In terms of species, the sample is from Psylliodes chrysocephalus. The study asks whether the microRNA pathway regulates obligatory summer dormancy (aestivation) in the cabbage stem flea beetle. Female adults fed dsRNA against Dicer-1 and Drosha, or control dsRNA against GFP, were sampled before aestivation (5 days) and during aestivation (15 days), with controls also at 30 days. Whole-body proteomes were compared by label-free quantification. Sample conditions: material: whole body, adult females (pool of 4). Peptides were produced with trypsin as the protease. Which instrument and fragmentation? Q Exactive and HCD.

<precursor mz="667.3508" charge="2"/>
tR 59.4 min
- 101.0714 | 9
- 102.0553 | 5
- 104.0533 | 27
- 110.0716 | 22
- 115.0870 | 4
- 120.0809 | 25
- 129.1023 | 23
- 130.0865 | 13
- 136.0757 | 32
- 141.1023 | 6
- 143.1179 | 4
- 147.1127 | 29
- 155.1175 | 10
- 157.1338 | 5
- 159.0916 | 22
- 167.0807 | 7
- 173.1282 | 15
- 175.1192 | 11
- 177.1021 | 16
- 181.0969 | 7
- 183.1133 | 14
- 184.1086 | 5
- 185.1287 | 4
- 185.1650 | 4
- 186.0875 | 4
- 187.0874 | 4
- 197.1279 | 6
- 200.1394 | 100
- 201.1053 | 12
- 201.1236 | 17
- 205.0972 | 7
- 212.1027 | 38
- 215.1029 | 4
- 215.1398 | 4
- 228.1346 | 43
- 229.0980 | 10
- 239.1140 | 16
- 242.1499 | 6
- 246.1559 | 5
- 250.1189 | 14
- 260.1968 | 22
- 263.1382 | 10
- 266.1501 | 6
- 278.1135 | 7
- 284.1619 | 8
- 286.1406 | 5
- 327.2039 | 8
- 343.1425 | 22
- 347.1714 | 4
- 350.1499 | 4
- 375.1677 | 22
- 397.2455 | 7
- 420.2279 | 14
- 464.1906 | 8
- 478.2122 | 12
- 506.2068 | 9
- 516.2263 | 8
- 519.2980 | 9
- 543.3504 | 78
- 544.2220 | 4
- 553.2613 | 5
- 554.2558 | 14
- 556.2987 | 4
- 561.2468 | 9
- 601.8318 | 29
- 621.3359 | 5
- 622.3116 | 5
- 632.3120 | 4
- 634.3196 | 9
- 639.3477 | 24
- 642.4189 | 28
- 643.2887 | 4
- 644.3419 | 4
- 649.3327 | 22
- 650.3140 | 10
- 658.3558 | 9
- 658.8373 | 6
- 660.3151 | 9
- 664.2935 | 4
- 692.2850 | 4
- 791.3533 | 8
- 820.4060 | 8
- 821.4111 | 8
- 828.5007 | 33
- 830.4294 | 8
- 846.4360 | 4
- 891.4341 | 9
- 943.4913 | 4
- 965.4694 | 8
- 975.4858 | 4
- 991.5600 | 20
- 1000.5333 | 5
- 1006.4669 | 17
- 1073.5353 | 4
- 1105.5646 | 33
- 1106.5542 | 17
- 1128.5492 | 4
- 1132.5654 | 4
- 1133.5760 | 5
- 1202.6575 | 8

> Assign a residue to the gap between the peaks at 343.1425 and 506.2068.
They sit 163.0643 apart, and that matches tyrosine (Y) (residue mass 163.0633).

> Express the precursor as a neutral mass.
Take the m/z, subtract 1.00728, multiply what remains by 2, and you get 1332.687 Da.

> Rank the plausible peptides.
MPNYWVPSVLK, probability 99%

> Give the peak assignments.
- 104.0533: imm M
- 129.1023: y1-H2O
- 130.0865: y1-NH3
- 136.0757: imm Y
- 147.1127: y1
- 159.0916: imm W
- 201.1053: a2
- 229.0980: b2
- 260.1968: y2
- 266.1501: internal VPS-H2O
- 284.1619: internal VPS
- 343.1425: b3
- 375.1677: internal PNY
- 397.2455: internal PSVL
- 464.1906: internal NYW
- 478.2122: a4
- 506.2068: b4
- 543.3504: y5
- 561.2468: internal PNYW
- 601.8318: y10(2+)
- 642.4189: y6
- 658.8373: precursor-NH3(2+)
- 660.3151: internal PNYWV
- 664.2935: a5
- 692.2850: b5
- 791.3533: b6
- 828.5007: y7
- 991.5600: y8
- 1202.6575: y10